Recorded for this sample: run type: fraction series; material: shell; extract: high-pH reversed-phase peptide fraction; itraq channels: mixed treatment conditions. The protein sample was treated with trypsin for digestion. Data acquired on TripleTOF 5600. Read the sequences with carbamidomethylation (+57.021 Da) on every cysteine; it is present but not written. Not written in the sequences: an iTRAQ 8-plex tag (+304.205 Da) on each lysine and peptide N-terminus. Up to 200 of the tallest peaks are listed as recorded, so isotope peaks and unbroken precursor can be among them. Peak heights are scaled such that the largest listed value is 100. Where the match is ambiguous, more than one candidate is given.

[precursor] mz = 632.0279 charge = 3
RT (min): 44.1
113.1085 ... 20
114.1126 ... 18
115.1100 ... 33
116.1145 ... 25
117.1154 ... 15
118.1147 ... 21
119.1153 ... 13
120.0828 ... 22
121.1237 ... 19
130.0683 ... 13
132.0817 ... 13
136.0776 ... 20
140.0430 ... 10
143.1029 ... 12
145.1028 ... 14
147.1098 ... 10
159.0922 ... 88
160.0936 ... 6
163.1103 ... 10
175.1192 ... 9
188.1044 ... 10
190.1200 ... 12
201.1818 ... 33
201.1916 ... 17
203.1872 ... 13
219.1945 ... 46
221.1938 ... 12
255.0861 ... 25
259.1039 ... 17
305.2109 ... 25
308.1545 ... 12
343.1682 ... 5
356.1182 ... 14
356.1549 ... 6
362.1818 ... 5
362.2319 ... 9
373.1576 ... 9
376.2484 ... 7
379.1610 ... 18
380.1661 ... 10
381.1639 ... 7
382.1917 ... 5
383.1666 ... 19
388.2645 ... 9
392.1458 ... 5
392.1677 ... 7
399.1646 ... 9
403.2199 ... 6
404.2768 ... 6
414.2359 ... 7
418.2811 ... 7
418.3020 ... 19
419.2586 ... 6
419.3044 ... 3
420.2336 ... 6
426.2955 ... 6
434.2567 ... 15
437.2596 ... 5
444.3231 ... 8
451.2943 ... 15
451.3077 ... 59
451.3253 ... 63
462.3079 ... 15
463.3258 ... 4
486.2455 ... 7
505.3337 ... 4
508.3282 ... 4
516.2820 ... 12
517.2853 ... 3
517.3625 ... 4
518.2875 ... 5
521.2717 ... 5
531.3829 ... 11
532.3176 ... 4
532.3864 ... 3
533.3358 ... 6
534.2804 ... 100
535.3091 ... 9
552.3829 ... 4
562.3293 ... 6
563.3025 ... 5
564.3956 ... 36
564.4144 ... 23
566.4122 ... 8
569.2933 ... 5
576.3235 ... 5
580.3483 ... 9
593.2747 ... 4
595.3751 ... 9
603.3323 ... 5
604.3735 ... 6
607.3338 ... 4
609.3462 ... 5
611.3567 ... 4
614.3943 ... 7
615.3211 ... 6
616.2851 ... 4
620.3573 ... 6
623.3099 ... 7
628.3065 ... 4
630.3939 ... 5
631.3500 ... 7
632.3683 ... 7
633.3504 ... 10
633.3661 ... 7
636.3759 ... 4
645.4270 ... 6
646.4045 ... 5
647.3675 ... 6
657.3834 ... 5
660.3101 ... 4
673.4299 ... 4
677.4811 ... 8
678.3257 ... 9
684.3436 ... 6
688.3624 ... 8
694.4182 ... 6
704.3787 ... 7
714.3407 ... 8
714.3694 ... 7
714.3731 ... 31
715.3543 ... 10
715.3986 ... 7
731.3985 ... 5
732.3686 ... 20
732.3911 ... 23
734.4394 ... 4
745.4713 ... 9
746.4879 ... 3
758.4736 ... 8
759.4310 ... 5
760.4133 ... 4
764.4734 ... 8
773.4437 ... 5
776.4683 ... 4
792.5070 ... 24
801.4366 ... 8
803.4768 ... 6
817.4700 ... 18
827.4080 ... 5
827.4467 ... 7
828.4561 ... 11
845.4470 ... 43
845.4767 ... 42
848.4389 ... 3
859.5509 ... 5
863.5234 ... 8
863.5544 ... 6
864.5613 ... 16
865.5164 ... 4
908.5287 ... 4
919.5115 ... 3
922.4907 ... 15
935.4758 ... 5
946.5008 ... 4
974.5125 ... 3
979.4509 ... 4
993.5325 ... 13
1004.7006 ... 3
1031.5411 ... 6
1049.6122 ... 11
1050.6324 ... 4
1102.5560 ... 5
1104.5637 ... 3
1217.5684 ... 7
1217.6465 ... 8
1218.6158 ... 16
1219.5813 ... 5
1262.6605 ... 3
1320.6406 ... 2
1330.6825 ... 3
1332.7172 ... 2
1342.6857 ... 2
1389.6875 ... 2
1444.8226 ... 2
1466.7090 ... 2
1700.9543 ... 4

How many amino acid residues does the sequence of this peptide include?
Length: 12 residues.

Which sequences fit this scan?
GGDPTLWADLLK (confidence 99%)

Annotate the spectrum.
tag reporter at 113.1085 | tag reporter at 114.1126 | tag reporter at 115.1100 | tag reporter at 116.1145 | tag reporter at 117.1154 | tag reporter at 118.1147 | tag reporter at 119.1153 | immonium W at 159.0922 | immonium W isotope at 160.0936 | intact tag at 305.2109 | b(1) at 362.2319 | b(2) at 419.2586 | y(1) at 451.3253 | b(3)-H2O at 516.2820 | b(3)-H2O isotope at 517.2853 | b(3) at 534.2804 | y(2) at 564.3956 | y(3) at 677.4811 | b(5)-H2O at 714.3731 | b(5) at 732.3911 | y(4) at 792.5070 | a(6) at 817.4700 | b(6)-H2O at 827.4467 | b(6) at 845.4767 | y(5) at 863.5544 | b(7) at 1031.5411 | y(6) at 1049.6122 | b(10) at 1330.6825

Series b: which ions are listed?
b1, b2, b3, b5, b6, b7 and b10.

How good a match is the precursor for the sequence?
The theoretical value, m/z 632.0347, yields a relative error of -10.7 ppm.

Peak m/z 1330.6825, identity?
m/z 1330.6825 is labelled b(10), which refers to the first 10 residues (GGDPTLWADL), charge 1+.